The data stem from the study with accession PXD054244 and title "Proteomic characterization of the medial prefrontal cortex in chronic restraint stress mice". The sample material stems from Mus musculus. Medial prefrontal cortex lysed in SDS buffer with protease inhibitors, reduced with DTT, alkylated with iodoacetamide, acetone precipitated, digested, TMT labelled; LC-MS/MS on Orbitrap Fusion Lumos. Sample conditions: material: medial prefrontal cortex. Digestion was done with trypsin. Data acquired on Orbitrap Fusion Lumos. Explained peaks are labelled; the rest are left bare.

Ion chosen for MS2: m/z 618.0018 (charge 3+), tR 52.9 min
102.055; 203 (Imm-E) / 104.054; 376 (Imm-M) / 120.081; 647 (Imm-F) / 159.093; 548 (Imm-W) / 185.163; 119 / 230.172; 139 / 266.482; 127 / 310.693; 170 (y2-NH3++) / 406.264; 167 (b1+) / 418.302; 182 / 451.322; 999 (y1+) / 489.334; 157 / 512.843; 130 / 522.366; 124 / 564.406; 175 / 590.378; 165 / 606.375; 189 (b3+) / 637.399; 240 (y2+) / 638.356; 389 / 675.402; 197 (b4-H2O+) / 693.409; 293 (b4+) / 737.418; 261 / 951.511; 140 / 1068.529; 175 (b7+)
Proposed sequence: (+304.21)-TLSSMEDFWK(+304.21) (very strong, 99%)
Molecular formula: C72[13C]14H132N14[15N]4O24S
Monoisotopic mass: 1850.9734 Da
Precursor mass error: +5.5 ppm
Explained intensity: 67%
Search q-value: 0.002
Protein match: Polycystin-2 (Pkd2, O35245)
Species: Mus musculus
Neutral mass: 1850.984 Da